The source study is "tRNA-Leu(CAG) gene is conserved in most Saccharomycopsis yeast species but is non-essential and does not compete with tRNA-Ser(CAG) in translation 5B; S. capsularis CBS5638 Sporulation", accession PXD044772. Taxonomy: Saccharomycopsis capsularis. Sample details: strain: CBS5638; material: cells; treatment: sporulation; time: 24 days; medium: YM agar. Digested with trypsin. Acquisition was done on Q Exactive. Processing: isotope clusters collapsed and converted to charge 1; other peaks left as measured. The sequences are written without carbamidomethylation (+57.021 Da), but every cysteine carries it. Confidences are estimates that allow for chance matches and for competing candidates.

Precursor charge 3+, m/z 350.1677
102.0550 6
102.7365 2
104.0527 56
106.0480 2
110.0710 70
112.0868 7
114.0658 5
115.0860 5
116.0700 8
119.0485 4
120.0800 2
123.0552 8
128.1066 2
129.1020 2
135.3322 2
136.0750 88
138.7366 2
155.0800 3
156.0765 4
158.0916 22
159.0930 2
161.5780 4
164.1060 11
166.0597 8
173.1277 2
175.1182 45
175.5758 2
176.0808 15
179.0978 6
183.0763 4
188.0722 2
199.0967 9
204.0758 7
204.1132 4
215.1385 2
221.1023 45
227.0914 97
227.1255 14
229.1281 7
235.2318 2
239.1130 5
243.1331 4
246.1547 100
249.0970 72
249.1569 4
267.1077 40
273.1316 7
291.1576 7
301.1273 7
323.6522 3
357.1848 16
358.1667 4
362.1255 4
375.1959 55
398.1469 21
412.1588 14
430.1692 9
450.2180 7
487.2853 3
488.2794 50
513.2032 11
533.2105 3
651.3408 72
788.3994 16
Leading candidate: MEHYLEAR (confidence 99%)
Elemental formula: C45H69N13O14S
Monoisotopic mass: 1047.4808 Da
Intensity explained: 72%
Cleavages seen: 6 of 7
Protein match: malate synthase (DASC09_059670, A0AAV5QUM3)
Observed mass: 1047.481 Da
Ion assignments:
mz,ion
175.1182,y1
246.1547,y2
375.1959,y3
488.2794,y4
651.3408,y5
788.3994,y6
398.1469,b3
158.0916,y1-NH3
229.1281,y2-NH3
357.1848,y3-H2O
358.1667,y3-NH3
179.0978,y3-H2O^2
450.2180,y7-H2O^2
215.1385,internal LE-CO
239.1130,internal EH-CO
243.1331,internal LE
249.0970,internal EH-H2O
267.1077,internal EH
273.1316,internal HY-CO
301.1273,internal HY
412.1588,internal EHY-H2O
430.1692,internal EHY
102.0550,imm(E)
104.0527,imm(M)
110.0710,imm(H)
112.0868,imm(R-NH3)
136.0750,imm(Y)
159.0930,y1-NH3 isotope